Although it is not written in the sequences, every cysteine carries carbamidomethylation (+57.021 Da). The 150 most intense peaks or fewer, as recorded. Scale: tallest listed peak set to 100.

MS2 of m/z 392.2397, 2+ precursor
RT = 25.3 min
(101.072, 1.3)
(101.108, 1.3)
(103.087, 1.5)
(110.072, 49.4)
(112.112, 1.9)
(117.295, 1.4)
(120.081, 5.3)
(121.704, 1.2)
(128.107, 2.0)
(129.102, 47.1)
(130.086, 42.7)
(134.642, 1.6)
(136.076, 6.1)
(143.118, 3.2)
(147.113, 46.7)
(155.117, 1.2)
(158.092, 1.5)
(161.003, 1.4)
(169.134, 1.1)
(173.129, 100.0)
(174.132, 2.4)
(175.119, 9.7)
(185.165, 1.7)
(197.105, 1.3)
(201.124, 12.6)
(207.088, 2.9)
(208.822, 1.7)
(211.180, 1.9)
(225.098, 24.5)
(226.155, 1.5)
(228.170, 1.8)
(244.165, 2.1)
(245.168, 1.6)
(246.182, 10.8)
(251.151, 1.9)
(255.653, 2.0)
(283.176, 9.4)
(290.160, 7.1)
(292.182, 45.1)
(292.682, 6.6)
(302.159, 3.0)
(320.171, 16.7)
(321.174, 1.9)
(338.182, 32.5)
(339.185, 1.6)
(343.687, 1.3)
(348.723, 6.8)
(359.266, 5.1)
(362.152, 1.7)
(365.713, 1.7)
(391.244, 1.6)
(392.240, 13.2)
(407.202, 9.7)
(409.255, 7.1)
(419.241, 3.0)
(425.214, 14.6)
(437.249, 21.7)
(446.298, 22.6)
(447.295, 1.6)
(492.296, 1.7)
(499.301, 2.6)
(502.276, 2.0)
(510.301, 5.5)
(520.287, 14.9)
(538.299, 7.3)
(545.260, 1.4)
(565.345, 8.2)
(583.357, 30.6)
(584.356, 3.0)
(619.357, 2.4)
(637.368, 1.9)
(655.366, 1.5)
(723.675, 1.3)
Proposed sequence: SLHSLVK
Chance of being right: 0.99
Chemical formula: C35H62N10O10
Precursor error: -0.2 ppm
Explained intensity: 87%
Backbone bonds with an ion: 6 of 6
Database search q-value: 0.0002
From protein: MAGUK p55 subfamily member 7 (MPP7, Q5T2T1)
Position in protein: 46-52
Precursor neutral mass: 782.465 Da
Order not shown by the fragments: none
What each peak is: 147.113 y1 +K | 246.182 y2 +V | 359.266 y3 +L | 446.298 y4 +S | 583.357 y5 +H | 292.182 y5++ | 348.723 y6++ +L | 201.124 b2 +SL | 338.182 b3 +H | 425.214 b4 +S | 538.299 b5 +L | 637.368 b6 +V | 129.102 y1-H2O | 130.086 y1-NH3 | 228.170 y2-H2O | 565.345 y5-H2O | 283.176 y5-H2O++ | 320.171 b3-H2O | 407.202 b4-H2O | 520.287 b5-H2O | 619.357 b6-H2O | 173.129 a2 | 510.301 a5 | 392.240 prec++ | 197.105 int(HS-CO) | 207.088 int(HS-H2O) | 225.098 int(HS) | 251.151 int(LH) | 437.249 int(HSLV) | 101.108 immonium K | 110.072 immonium H | 174.132 a2 13C | 292.682 y5++ 13C | 321.174 b3-H2O 13C | 339.185 b3 13C | 584.356 y5 13C

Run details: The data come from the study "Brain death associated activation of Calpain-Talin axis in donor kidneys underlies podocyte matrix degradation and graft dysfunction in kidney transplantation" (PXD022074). Sample species: Homo sapiens. Recorded for this sample: run type: fraction series; material: kidney cortex biopsy, pooled; fraction: gel slice 11. Peptides were generated by digestion with trypsin. Note that the instrument was Q Exactive HF.